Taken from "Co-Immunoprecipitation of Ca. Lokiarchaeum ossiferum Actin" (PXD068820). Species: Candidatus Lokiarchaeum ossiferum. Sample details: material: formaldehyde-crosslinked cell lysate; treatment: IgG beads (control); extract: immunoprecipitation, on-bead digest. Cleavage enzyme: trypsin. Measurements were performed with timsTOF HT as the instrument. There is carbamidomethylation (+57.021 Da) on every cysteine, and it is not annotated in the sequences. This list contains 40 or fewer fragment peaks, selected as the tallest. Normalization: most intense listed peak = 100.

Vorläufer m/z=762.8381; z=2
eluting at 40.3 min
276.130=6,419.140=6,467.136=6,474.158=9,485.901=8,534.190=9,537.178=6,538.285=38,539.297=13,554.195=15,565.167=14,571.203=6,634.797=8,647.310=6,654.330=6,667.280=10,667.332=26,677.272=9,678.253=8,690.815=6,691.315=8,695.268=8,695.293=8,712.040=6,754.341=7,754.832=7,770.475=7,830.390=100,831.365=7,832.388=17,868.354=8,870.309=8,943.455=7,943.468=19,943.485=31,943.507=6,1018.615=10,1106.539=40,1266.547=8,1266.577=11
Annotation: y4 = 538.285 | y5 = 667.332 | y6 = 830.390 | y7 = 943.485 | y8 = 1106.539 | y9 = 1266.577 | y10^2 = 690.815 | b4 = 419.140 | b6 = 695.293 | b5-17 = 565.167 | b6-18 = 677.272 | b6-17 = 678.253 | int. YEYD = 571.203 | y10^2 13C = 691.315
Proposed peptides: {"GSNCYIYEYDLK": "near certain, 99%"}
Modifications: only the fixed ones; Calculated monoisotopic mass: 1523.6602 Da; Mass error: +0.9 ppm; Explained intensity: 58%; Backbone bonds with an ion: 7 of 11; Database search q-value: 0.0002; Protein match: Methionine aminopeptidase (NEF87_004454, A0ABY6I018); Residues: 242-253; Species: Candidatus Lokiarchaeum; Precursor neutral mass: 1523.662 Da